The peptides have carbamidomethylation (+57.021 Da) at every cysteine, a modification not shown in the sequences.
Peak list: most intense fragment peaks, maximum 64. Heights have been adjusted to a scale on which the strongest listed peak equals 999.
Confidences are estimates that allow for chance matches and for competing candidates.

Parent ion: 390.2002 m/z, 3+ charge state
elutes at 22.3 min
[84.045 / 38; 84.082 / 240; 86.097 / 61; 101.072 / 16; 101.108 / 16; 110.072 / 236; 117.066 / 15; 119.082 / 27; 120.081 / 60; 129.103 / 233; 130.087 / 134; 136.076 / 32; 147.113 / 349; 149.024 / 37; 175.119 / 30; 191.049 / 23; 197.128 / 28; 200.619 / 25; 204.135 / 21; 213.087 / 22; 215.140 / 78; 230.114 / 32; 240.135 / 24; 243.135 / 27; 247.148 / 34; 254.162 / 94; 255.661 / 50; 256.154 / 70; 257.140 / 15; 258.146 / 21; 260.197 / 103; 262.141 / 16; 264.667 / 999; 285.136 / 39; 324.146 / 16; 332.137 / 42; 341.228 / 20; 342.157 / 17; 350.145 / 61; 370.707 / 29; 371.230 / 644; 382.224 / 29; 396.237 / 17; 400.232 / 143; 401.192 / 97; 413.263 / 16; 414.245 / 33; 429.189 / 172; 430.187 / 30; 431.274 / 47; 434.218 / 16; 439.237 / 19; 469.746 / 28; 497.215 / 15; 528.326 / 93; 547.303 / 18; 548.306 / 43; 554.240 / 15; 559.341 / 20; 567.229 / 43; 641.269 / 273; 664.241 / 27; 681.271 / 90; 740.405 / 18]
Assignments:
  147.113 y1 +K
  431.274 y3 +RQ
  528.326 y4 +P
  264.667 y4++
  740.405 y6 +PD
  370.707 y6++
  439.237 y7++ +H
  429.189 b4
  641.269 b6 +PD
  129.103 y1-H2O
  130.087 y1-NH3
  258.146 y2-NH3
  413.263 y3-H2O
  414.245 y3-NH3
  256.154 y4-NH3++
  117.066 a2
  401.192 a4
  213.087 int. PD
  254.162 int. PR
  257.140 int. FH-CO
  285.136 int. FH
  342.157 int. GFH
  350.145 int. HPD
  382.224 int. PRQ
  497.215 int. FHPD
  84.045 imm(Q-NH3)
  84.082 imm(K-NH3)
  101.072 imm(Q)
  101.108 imm(K)
  110.072 imm(H)
  120.081 imm(F)
Call: SGFHPDPRQK, firm, 99%
Elemental formula: C51H77N17O15
Bonds covered: 5 of 9
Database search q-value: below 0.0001
Species: Mus musculus
Measured neutral mass: 1167.579 Da

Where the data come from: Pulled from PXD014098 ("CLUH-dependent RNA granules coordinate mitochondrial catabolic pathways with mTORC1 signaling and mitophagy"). Derived from Mus musculus. Conditions of this sample: material: primary hepatocytes; genotype: liver-specific Cluh knockout. Digestion of the proteins employed trypsin. MS/MS on Q Exactive, fragmentation by HCD.